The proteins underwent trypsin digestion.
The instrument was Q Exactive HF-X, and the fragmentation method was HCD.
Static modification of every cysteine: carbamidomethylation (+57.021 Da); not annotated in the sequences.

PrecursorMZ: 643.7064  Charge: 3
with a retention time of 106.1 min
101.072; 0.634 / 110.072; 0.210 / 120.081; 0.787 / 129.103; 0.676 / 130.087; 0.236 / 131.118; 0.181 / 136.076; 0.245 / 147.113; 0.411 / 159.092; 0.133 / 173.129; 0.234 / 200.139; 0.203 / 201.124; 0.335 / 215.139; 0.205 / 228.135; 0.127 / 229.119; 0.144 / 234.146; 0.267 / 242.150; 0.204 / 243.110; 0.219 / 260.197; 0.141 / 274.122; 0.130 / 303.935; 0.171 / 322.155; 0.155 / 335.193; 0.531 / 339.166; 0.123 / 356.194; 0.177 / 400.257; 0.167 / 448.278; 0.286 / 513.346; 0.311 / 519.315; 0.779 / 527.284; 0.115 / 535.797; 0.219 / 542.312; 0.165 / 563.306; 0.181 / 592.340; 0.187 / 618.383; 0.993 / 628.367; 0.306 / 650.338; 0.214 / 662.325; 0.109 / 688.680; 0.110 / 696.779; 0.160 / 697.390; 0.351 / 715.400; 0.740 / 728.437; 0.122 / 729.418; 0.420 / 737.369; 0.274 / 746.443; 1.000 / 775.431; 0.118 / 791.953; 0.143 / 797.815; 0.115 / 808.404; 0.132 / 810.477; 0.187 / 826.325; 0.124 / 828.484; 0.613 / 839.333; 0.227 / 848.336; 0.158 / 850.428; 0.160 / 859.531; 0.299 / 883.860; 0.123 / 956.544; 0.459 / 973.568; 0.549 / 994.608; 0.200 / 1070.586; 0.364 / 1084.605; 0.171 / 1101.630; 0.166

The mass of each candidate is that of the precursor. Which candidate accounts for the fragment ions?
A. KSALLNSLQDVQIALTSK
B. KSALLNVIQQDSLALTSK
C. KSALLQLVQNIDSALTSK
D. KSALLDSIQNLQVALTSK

Option D, KSALLDSIQNLQVALTSK.

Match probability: 0.99
Fragment assignments:
101.072: imm Q
129.103: y(1)-H2O
130.087: y(1)-NH3
147.113: y(1)
173.129: SI-CO internal
200.139: NL-CO internal
201.124: SI internal
215.139: LT internal
228.135: NL internal
229.119: LD internal
234.146: y(2)
242.150: IQ internal
243.110: QN internal
335.193: y(3)
356.194: IQN internal
400.257: b(4)
448.278: y(4)
513.346: b(5)
519.315: y(5)
527.284: b(10)-NH3^2+
535.797: b(10)^2+
542.312: y(10)-H2O^2+
592.340: b(11)^2+
618.383: y(6)
628.367: b(6)
697.390: b(7)-H2O
715.400: b(7)
728.437: y(7)-H2O
729.418: y(7)-NH3
746.443: y(7)
810.477: b(8)-H2O
828.484: b(8)
859.531: y(8)
956.544: b(9)
973.568: y(9)
1070.586: b(10)
1084.605: y(10)-NH3
1101.630: y(10)